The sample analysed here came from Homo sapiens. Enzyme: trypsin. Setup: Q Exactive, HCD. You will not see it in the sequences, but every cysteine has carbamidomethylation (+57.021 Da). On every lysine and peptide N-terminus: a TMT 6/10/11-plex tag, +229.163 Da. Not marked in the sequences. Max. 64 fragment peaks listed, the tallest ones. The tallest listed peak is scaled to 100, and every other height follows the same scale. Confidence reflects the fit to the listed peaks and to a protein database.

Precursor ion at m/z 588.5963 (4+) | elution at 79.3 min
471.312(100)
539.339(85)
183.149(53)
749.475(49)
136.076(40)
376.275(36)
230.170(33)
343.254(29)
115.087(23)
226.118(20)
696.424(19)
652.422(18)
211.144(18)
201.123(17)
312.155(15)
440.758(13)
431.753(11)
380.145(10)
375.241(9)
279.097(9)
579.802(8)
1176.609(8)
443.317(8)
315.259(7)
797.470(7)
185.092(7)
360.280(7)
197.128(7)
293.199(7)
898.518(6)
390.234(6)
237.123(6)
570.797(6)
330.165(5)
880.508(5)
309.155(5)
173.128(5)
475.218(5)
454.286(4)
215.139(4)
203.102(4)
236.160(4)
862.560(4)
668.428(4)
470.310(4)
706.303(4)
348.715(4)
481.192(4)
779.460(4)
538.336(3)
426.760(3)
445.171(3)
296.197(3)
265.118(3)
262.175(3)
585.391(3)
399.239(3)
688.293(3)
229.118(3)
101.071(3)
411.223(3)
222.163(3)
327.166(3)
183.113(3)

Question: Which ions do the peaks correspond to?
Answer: 101.071 -> Q immonium | 136.076 -> Y immonium | 173.128 -> int(TV-CO) | 183.113 -> int(TV-H2O) | 183.149 -> int(LP-CO) | 185.092 -> int(TT-H2O) | 197.128 -> int(IT-H2O) | 201.123 -> int(TV) | 203.102 -> int(TT) | 211.144 -> int(LP) | 215.139 -> int(IT) | 226.118 -> int(QP) | 229.118 -> int(DI) | 230.170 -> whole tag | 237.123 -> int(TY-CO) | 265.118 -> int(TY) | 279.097 -> int(YD) | 309.155 -> int(PQT-H2O) | 312.155 -> int(DIT-H2O) | 315.259 -> a1+ | 327.166 -> int(PQT) | 330.165 -> int(DIT) | 343.254 -> b1+ | 375.241 -> y4++ | 376.275 -> y1+ | 380.145 -> int(TYD) | 443.317 -> a2+ | 454.286 -> b2-NH3+ | 471.312 -> b2+ | 481.192 -> int(TTYD) | 539.339 -> y2+ | 652.422 -> y3+ | 668.428 -> a4+ | 696.424 -> b4+ | 706.303 -> int(PQTTYD) | 749.475 -> y4+ | 779.460 -> b5-H2O+ | 797.470 -> b5+ | 862.560 -> y5+ | 880.508 -> b6-H2O+ | 898.518 -> b6+ | 1176.609 -> b8+

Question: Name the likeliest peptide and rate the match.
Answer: LQPQTTYDITVLPIYK
Match confidence: confident

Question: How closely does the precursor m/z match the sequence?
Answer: Error in ppm: +0.3 (calculated m/z 588.5961).

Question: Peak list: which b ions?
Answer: b1, b2, b4, b5, b6 and b8.

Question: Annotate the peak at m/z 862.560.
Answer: Peak m/z 862.560 -> y5+: the last 5 residues (LPIYK), charge 1+.

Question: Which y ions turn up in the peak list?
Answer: y1, y2, y3, y4 and y5.